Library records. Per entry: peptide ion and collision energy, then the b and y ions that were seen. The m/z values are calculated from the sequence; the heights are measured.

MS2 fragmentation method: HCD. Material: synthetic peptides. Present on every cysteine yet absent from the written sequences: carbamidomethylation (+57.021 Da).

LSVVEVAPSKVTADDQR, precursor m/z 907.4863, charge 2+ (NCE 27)
303.178 57% [y2]
757.894 14% [y14(2+)]
1116.564 100% [y10]
1187.601 57% [y11]
1286.670 14% [y12]
1511.795 29% [b15]

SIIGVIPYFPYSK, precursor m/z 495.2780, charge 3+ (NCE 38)
147.113 13% [y1]
199.108 15% [y3(2+)]
201.123 54% [b2]
234.145 27% [y2]
247.634 23% [y4(2+)]
314.207 10% [b3]
371.229 39% [b4]
397.208 7% [y3]
451.226 7% [y7(2+)]
470.297 24% [b5]
494.261 100% [y4]
641.329 23% [y5]
804.393 8% [y6]
901.445 21% [y7]

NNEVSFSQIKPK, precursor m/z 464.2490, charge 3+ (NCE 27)
147.113 4% [y1]
229.093 24% [b2]
243.176 2% [y4(2+)]
244.166 25% [y2]
307.205 2% [y5(2+)]
350.721 15% [y6(2+)]
358.136 17% [b3]
372.261 13% [y3]
424.255 24% [y7(2+)]
457.204 3% [b4]
467.771 100% [y8(2+)]
485.345 13% [y4]
517.306 60% [y9(2+)]
544.236 2% [b5]
581.827 32% [y10(2+)]
613.403 10% [y5]
638.848 15% [y11(2+)]
691.305 1% [b6]
700.435 26% [y6]
847.504 9% [y7]
934.536 15% [y8]
1033.604 1% [y9]

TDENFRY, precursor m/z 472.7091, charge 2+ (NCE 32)
182.081 21% [y1]
217.082 52% [b2]
338.182 13% [y2]
346.124 3% [b3]
485.251 24% [y3]
599.294 55% [y4]
728.336 100% [y5]
763.337 2% [b6]
843.363 58% [y6]

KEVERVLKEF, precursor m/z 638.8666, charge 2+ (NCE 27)
166.086 12% [y1]
258.145 4% [b2]
295.129 8% [y2]
423.224 20% [y3]
491.806 48% [b8(2+)]
556.327 100% [b9(2+)]
574.819 12% [y9(2+)]
642.357 4% [b5]
741.425 8% [b6]
791.477 4% [y6]
854.509 40% [b7]
920.520 8% [y7]
982.604 44% [b8]
1019.588 36% [y8]
1148.631 36% [y9]